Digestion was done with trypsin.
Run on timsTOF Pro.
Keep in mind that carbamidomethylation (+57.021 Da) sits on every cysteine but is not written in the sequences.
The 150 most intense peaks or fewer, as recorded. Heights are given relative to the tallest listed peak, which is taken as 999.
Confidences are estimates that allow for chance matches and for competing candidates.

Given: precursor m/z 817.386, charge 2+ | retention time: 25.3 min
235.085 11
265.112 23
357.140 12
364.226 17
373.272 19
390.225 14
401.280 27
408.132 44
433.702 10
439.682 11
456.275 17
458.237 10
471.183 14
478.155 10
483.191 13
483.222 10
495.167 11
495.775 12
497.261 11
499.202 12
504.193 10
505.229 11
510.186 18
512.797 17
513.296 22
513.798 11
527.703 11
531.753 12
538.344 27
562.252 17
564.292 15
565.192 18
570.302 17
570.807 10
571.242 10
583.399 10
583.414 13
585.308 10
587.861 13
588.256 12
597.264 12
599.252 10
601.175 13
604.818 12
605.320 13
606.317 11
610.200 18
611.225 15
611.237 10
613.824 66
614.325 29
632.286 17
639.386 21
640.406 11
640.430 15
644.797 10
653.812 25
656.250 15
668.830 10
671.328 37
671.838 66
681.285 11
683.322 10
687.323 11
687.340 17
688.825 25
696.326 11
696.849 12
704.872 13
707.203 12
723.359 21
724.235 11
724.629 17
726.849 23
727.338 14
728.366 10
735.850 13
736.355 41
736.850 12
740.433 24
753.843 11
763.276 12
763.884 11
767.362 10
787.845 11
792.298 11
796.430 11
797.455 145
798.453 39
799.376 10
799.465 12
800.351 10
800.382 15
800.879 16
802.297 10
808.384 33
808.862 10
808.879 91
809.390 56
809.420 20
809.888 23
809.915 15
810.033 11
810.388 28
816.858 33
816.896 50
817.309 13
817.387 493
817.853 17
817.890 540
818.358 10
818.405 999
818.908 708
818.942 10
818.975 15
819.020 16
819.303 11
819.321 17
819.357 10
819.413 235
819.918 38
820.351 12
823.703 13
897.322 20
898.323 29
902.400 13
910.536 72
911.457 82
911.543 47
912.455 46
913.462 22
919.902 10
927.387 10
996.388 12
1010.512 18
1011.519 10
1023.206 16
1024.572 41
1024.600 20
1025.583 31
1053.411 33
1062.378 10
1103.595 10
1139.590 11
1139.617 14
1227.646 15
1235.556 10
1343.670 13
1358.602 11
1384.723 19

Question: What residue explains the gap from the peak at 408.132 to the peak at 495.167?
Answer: Spacing 87.035 -> serine (S), residue mass 87.032.

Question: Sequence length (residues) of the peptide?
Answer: Its length is 14 residues.

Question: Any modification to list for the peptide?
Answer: Yes, modified as follows: deamidation on N5.

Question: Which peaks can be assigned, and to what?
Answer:
y_3 +LLR	401.280
y_4 +H	538.344
y_5 +T	639.386
y_6 +T	740.433
y_7 +G	797.455
y_8 +L	910.536
y_9 +N	1024.600
y_9²⁺	512.797
y_10 +N[Deamidated]	1139.617
y_10²⁺	570.302
y_11²⁺ +S	613.824
y_12²⁺ +D	671.328
y_13²⁺ +E	735.850
b_3 +YED	408.132
b_4 +S	495.167
b_5 +N[Deamidated]	610.200
b_6 +N	724.235
y_7-H2O²⁺	390.225
y_11-H2O²⁺	604.818
y_11-NH3²⁺	605.320
y_13-H2O²⁺	726.849
y_13-NH3²⁺	727.338
b_6-NH3	707.203
b_7-H2O	819.321
a_2	265.112
precursor-H2O²⁺	808.384
precursor-NH3²⁺	808.879
precursor²⁺	817.387
y_10²⁺ isotope	570.807
y_11²⁺ isotope	614.325
y_7 isotope	798.453
precursor²⁺ isotope	817.890
y_8 isotope	911.543

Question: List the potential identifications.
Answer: YEDSN[Deamidated]NLGTTHLLR
ID confidence: fairly confident

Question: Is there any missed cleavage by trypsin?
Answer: None.